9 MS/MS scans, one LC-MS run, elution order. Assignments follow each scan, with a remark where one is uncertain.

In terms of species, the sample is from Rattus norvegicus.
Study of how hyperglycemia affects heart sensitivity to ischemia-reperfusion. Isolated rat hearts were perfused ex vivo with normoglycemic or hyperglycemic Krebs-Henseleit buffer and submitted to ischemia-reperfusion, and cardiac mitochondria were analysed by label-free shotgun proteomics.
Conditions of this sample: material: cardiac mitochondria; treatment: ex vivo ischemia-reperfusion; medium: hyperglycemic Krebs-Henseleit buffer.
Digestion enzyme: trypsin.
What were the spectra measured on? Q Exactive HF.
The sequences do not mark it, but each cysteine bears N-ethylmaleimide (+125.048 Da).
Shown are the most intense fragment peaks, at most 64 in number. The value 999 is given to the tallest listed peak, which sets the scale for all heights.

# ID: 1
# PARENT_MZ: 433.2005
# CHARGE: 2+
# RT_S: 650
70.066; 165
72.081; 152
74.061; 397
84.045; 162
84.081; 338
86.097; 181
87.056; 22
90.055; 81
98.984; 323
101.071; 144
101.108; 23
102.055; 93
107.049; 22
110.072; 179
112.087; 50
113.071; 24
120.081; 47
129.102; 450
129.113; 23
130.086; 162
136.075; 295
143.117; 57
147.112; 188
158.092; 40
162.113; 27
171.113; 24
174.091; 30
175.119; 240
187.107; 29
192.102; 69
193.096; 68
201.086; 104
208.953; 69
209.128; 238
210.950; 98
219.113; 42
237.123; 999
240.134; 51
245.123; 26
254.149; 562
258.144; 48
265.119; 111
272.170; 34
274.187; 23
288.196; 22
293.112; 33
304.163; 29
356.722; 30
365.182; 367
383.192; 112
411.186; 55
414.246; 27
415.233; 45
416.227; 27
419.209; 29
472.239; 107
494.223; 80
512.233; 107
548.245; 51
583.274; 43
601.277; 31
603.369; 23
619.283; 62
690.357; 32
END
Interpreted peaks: nothing assigned
Peptide call: no confident match

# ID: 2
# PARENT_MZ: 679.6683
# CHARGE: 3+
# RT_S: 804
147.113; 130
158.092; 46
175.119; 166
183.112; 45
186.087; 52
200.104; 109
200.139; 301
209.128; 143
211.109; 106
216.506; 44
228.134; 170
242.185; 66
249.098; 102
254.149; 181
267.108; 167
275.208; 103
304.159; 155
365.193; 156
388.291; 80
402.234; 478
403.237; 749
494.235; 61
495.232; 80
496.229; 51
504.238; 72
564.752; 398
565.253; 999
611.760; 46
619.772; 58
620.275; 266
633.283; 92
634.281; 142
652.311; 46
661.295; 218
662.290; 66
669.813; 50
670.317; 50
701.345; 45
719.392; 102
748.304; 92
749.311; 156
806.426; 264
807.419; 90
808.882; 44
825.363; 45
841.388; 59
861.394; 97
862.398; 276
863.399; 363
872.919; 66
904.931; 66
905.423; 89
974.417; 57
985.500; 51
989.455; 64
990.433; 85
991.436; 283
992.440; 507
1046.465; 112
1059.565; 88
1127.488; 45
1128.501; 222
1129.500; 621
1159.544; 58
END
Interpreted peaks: nothing assigned
Peptide call: not identified

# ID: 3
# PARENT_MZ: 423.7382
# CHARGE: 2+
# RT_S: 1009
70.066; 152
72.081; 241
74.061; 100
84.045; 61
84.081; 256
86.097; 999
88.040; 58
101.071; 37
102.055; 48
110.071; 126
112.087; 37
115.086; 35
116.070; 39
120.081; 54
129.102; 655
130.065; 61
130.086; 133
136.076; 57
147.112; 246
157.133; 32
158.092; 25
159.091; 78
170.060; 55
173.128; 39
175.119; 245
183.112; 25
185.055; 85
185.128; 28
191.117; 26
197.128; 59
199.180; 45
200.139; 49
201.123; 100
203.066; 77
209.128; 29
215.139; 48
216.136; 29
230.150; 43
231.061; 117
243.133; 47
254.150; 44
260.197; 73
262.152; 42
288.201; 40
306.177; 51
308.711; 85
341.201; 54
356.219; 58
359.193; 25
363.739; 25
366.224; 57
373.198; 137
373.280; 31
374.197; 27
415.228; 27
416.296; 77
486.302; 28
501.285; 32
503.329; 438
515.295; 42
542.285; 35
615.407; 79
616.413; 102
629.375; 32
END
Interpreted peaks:
175.119 y1 +R
288.201 y2 +L
416.296 y3 +K
503.329 y4 +S
616.413 y5 +I
308.711 y5^2+
366.224 y6^2+ +D
231.061 b2 +DD
158.092 y1-17
486.302 y4-17
88.040 a1
203.066 a2
415.228 precursor-17^2+
84.081 K-17 immonium
86.097 L/I immonium
112.087 R-17 immonium
Peptide call: DDISKLR (prob. 0.95)
Modified residues: none; Monoisotopic mass: 845.4607 Da; Bonds covered: 6 of 6; Stretches of unproven order: none

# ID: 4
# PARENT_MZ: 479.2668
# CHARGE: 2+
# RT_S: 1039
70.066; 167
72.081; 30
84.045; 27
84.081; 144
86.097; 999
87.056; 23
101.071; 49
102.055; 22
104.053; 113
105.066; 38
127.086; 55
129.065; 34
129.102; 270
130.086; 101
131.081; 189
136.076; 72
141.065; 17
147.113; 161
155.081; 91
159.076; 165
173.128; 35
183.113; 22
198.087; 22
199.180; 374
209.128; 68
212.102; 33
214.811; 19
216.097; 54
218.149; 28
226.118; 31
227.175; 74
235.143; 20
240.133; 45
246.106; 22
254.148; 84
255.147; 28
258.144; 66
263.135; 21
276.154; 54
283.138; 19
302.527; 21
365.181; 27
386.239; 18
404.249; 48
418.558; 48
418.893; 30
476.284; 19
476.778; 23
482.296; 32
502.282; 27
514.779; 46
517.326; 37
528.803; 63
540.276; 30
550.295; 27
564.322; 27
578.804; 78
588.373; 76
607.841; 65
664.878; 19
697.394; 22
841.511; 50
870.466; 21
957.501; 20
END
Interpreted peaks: nothing assigned
Peptide call: no confident match

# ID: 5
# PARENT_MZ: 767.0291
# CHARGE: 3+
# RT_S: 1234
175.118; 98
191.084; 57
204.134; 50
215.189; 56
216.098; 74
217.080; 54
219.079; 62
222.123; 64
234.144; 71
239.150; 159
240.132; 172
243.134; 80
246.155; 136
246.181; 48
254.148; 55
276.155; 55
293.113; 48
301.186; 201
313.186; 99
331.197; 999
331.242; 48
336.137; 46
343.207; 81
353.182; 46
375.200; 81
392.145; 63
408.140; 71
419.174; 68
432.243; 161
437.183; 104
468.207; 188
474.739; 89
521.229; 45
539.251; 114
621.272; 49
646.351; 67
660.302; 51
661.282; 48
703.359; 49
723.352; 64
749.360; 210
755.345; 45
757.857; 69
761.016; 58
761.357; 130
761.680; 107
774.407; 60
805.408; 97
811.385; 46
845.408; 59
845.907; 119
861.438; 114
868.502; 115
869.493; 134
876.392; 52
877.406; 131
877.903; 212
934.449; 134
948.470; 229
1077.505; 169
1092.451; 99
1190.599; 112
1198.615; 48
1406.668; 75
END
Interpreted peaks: nothing assigned
Peptide call: unassigned

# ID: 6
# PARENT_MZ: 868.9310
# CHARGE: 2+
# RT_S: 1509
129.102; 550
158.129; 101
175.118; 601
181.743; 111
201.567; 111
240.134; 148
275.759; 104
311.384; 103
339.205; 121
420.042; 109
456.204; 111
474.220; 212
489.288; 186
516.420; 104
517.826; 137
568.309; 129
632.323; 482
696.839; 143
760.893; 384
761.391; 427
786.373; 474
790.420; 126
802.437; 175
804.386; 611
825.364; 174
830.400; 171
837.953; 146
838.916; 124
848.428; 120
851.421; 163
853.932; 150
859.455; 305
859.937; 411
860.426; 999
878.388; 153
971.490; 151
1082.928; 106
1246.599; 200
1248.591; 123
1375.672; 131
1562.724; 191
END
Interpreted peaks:
175.118 y1 +R
489.288 y4 +SAR
632.323 y10^2+
696.839 y11^2+ +E
760.893 y12^2+ +K
474.220 b4
878.388 b7 +FQE
1248.591 b10 +QLE
1562.724 b13 +SAR
971.490 y8-17
1246.599 y10-17
1375.672 y11-17
456.204 b4-18
859.937 precursor-18^2+
860.426 precursor-17^2+
761.391 y12^2+ isotope
Peptide call: SEKEFQEQLESARR (prob. 0.90)
Modified residues: none; Monoisotopic mass: 1735.8489 Da; Bonds covered: 6 of 13; Stretches of unproven order: S1-E2, F5-E7, Q8-E10, S11-R13

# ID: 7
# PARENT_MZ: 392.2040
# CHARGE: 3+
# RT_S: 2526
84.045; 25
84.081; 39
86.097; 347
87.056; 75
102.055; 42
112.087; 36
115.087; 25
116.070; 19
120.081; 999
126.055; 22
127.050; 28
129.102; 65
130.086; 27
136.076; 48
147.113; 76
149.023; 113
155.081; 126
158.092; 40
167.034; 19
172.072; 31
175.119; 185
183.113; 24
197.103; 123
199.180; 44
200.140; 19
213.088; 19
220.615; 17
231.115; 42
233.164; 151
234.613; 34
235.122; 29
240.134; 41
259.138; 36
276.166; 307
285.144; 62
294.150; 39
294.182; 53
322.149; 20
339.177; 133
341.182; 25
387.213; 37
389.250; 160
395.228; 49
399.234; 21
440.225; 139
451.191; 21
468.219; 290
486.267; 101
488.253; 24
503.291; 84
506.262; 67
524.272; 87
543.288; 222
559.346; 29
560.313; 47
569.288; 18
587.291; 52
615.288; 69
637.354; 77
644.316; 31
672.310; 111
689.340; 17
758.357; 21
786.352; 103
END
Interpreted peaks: nothing assigned
Peptide call: unknown

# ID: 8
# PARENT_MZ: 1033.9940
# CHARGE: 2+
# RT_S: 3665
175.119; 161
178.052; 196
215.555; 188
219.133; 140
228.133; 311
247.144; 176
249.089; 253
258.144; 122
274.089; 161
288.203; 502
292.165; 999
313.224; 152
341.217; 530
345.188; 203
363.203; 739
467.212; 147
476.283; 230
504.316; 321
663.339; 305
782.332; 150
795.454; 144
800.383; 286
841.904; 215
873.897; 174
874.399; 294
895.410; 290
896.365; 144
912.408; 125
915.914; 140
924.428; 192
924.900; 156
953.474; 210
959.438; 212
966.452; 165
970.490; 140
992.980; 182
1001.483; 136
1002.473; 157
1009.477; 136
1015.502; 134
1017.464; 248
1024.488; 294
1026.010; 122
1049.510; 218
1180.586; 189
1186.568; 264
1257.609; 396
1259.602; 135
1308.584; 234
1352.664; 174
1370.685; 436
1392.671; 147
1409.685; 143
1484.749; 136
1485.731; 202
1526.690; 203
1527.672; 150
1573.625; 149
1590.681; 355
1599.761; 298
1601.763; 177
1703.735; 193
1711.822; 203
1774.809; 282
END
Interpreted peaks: nothing assigned
Peptide call: unknown

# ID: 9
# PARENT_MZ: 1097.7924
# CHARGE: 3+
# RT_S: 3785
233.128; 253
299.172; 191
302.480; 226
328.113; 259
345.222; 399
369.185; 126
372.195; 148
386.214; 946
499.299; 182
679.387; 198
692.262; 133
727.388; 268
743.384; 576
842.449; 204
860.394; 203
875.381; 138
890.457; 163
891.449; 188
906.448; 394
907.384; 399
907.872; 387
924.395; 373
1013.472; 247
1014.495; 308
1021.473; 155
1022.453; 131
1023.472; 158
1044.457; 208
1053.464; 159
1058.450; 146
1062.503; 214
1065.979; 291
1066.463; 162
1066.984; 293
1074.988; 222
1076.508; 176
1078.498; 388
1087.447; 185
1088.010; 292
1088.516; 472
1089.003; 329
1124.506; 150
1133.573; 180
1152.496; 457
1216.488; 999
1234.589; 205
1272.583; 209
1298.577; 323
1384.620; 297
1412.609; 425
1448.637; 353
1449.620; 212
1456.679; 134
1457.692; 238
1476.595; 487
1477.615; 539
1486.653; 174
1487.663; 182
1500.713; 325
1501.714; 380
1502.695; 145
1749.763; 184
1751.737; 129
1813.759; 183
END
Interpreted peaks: nothing assigned
Peptide call: no confident match
Several fragments fit a peptide of similar m/z: YNM[+15.9949]RVEDYEPYPDDGM[+15.9949]GYGDYPMLPNR, 3+, precursor 1097.12. Ions: y3 386.214, y4 499.299, y6 727.388, y7 890.457, y9 1062.503, b8 1087.447, b9 1216.488, y13 1486.653, y16 1813.759